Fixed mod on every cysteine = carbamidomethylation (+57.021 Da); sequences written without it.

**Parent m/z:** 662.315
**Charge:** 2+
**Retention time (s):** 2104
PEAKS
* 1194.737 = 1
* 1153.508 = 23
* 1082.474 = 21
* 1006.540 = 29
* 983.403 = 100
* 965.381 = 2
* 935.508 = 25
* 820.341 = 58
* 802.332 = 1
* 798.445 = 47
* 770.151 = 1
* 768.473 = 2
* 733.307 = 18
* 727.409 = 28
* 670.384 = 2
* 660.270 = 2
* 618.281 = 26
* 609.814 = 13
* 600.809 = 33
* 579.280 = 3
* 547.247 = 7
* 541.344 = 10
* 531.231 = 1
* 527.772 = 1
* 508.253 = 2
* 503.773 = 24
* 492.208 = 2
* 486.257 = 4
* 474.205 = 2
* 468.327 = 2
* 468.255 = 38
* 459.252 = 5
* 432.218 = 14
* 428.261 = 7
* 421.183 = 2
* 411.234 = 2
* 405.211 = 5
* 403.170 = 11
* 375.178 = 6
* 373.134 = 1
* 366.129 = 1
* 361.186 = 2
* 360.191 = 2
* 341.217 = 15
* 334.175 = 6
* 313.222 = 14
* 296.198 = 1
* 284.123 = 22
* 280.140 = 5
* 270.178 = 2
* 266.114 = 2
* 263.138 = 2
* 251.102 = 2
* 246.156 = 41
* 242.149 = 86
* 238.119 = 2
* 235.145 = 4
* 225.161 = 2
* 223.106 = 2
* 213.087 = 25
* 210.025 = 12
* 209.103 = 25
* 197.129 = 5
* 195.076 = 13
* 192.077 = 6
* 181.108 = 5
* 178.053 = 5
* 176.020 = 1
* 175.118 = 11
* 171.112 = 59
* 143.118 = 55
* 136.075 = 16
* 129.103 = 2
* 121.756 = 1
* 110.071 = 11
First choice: AVAVYSDADADAR, firm
Modifications: none
Chemical formula: C55H86N16O22
Calculated mass: 1322.6103 Da
Explained intensity: 56%
Source protein: Biotin-dependent 3-methylcrotonyl-coenzyme A carboxylase alpha1 subunit (RAM_40715, A0A9R0P5G7)
Protein positions: 28-40
Species: Amycolatopsis mediterranei
Stretches of unproven order: A1-V2
Marked peaks:
| m/z | ion |
|---|---|
| 983.403 | y9 |
| 242.149 | b3 |
| 171.112 | b2 |
| 820.341 | y8 |
| 143.118 | a2 |
| 246.156 | y2 |
| 618.281 | y6 |
| 1153.508 | y11 |
| 1082.474 | y10 |
| 733.307 | y7 |
| 136.075 | Y immonium |
| 341.217 | b4 |
| 313.222 | a4 |
| 432.218 | y4 |
| 175.118 | y1 |
| 547.247 | y5 |
| 334.175 | internal AVY |
| 235.145 | internal VY-28 |
| 492.208 | y9^2+ |
| 263.138 | internal VY |
| 223.106 | internal YS-28 |
| 361.186 | y3 |
| 251.102 | internal YS |
| 366.129 | internal YSD |
| 802.332 | y8-18 |
| 373.134 | internal DADA |

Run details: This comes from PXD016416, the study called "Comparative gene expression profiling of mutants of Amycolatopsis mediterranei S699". The analysed material came from Amycolatopsis mediterranei S699. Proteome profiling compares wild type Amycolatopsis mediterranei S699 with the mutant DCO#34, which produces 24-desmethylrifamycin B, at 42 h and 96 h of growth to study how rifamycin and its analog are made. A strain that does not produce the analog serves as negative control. Conditions of this sample: material: cells. Digestion protease: trypsin. The mass spectrometer used for acquisition was Q Exactive.